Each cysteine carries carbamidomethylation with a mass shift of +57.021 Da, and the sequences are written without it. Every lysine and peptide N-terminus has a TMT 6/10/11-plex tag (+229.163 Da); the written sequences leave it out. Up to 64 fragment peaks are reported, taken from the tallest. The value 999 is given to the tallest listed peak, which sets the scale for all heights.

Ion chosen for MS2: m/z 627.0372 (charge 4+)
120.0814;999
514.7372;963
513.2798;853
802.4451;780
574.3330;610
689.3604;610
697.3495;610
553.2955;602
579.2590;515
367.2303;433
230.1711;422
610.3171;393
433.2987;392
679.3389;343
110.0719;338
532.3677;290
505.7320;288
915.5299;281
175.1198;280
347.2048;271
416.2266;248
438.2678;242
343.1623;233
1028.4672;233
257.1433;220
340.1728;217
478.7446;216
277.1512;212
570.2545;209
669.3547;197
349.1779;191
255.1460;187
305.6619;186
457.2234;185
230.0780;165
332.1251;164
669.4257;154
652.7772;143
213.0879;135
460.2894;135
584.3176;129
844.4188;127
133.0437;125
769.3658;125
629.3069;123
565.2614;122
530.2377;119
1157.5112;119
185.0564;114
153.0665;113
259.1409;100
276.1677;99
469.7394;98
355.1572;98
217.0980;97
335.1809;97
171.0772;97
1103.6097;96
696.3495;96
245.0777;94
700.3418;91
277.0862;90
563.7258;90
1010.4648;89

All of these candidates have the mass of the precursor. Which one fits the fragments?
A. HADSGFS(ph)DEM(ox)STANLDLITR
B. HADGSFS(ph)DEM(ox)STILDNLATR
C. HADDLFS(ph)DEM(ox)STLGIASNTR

The answer is B.

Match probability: 98%
Fragment assignments:
- H immonium, 110.0719
- F immonium, 120.0814
- y1, 175.1198
- int DN, 230.0780
- tag ion, 230.1711
- int DE, 245.0777
- y2-17, 259.1409
- y2, 276.1677
- int EM(ox), 277.0862
- b3^2+, 277.1512
- b4^2+, 305.6619
- b5-18^2+, 340.1728
- int LDN, 343.1623
- y3, 347.2048
- b5^2+, 349.1779
- b1, 367.2303
- b2, 438.2678
- b7-98^2+, 457.2234
- y4, 460.2894
- b8-98^2+, 514.7372
- b3, 553.2955
- b8^2+, 563.7258
- y5, 574.3330
- b9-98^2+, 579.2590
- b4, 610.3171
- b10-98^2+, 652.7772
- a5, 669.3547
- b5-18, 679.3389
- y6, 689.3604
- b5, 697.3495
- y7, 802.4451
- b6, 844.4188
- y8, 915.5299
- b8-98, 1028.4672
- y10, 1103.6097
- b9-98, 1157.5112